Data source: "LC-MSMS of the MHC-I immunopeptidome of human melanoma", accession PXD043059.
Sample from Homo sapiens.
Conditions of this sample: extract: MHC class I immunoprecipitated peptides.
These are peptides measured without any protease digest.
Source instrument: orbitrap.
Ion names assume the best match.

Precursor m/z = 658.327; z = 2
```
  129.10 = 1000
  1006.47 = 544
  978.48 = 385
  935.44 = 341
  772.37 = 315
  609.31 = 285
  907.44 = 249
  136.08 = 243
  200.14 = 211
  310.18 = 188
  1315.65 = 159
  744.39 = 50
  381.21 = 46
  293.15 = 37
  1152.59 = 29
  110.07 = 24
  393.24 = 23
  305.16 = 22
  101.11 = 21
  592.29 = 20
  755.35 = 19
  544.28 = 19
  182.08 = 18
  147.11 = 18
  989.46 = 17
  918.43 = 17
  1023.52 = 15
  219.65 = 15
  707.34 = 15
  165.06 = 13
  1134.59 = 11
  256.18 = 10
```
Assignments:
y1+: 182.08
y2+: 310.18
y3+: 381.21
y4+: 544.28
y5+: 707.34
b2+: 256.18
b3+: 393.24
b5+: 609.31
b5++: 305.16
b6+: 772.37
b7+: 935.44
b8+: 1006.47
b9+: 1134.59
y2-NH3+: 293.15
b5-NH3+: 592.29
b6-NH3+: 755.35
b7-NH3+: 918.43
b8-NH3+: 989.46
a7+: 907.44
a8+: 978.48
prec+: 1315.65
internal AK: 200.14
imm(K): 101.11
imm(H): 110.07
imm(Y): 136.08
Top candidate: RVHTDYYAKY [high]
PTMs: none
Elemental formula: C61H86N16O17
Monoisotopic mass: 1314.6357 Da
Share of listed intensity explained: 74%
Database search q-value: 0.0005
Species: Homo sapiens
Stretches of unproven order: R1-V2, T4-D5